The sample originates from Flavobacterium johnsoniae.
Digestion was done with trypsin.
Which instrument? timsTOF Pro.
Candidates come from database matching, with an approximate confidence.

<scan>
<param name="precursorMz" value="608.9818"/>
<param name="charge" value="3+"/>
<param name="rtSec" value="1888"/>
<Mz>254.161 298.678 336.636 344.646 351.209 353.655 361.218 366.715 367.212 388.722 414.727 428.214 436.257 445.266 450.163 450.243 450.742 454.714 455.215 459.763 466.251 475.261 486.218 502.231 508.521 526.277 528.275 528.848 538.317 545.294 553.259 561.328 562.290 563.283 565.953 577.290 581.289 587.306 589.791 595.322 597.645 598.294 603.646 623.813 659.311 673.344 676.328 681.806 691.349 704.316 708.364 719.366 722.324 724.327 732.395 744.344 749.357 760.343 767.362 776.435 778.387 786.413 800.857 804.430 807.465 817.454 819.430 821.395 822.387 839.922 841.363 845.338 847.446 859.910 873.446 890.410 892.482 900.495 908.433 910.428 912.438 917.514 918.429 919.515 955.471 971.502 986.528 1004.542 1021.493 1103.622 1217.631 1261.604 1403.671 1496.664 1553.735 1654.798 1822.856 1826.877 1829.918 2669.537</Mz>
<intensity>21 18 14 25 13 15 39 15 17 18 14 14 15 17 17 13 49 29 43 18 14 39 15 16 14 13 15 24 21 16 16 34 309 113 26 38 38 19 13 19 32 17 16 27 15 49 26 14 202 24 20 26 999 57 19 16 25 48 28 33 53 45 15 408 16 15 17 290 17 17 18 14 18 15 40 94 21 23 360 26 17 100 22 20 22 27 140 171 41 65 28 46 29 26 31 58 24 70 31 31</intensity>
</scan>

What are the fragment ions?
361.218	y3 +SVR
475.261	y4 +N
562.290	y5 +S
722.324	y6 +C[Carbamidomethyl]
821.395	y7 +V
908.433	y8 +S
454.714	y8(2+)
1021.493	y9 +L
528.275	b5
691.349	b6 +Y
804.430	b7 +L
917.514	b8 +L
1004.542	b9 +S
1103.622	b10 +V
704.316	y6-18
890.410	y8-18
786.413	b7-18
900.495	b8-17
450.742	b8-17(2+)
986.528	b9-18
623.813	b11-17(2+)
767.362	b14-18(2+)
776.435	a7
450.163	NDGY internal

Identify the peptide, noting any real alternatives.
LKNDGYLLSVC[Carbamidomethyl]SNSVR (99%)

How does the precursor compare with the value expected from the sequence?
The calculated m/z comes out at 608.9806, for an error of +2.0 ppm.